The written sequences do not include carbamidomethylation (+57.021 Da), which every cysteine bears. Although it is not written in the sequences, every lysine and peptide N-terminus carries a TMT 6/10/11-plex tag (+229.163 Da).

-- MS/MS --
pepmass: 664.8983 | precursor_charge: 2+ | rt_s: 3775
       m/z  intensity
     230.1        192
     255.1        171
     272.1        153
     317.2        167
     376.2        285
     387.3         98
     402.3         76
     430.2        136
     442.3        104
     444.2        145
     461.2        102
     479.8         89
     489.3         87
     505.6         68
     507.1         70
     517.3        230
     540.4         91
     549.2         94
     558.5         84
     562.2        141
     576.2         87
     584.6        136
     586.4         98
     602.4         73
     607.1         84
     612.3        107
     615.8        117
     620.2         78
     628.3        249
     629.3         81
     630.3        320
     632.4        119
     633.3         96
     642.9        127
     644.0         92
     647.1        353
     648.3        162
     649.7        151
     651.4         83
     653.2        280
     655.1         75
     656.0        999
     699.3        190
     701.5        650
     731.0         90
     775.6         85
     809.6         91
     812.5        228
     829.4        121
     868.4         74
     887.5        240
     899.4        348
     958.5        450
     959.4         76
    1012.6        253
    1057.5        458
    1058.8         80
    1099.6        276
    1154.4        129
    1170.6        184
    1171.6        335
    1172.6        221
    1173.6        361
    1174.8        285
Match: SLSLAWAVPR
Estimated confidence: confident
Mods: only the fixed ones
Formula: C59[13C]4H102N15[15N]O15
Precursor mass error: +0.4 ppm
Bond coverage: 8 of 9
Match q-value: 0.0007
Protein's organism: Homo sapiens
Observed mass: 1327.782 Da
Residues the ladder does not order: P9-R10
Fragment assignments: 272.1 y2; 317.2 b1; 402.3 a2; 430.2 b2; 442.3 y4; 489.3 a3; 507.1 y9(2+); 517.3 b3; 602.4 a4; 628.3 y5; 629.3 y5 isotope; 630.3 b4; 656.0 precursor-18(2+); 699.3 y6; 701.5 b5; 812.5 y7; 887.5 b6; 899.4 y8; 958.5 b7; 959.4 b7 isotope; 1012.6 y9; 1057.5 b8

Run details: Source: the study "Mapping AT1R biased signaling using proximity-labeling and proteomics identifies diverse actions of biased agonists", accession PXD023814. The origin of the sample is Homo sapiens. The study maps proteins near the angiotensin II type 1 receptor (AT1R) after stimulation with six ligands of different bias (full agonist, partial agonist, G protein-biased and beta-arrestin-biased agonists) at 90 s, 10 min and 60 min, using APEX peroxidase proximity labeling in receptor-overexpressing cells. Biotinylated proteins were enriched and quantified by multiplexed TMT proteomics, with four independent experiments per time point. Conditions of this sample: material: cells (streptavidin-enriched proximity-labeled proteins); genotype: doxycycline-inducible AT1R-APEX overexpression; extract: biotin-streptavidin enrichment; method: TMT multiplexed labeling, Orbitrap. enzyme=trypsin. MS/MS fragmentation: CID. Fragment m/z values are accurate only to about 0.5.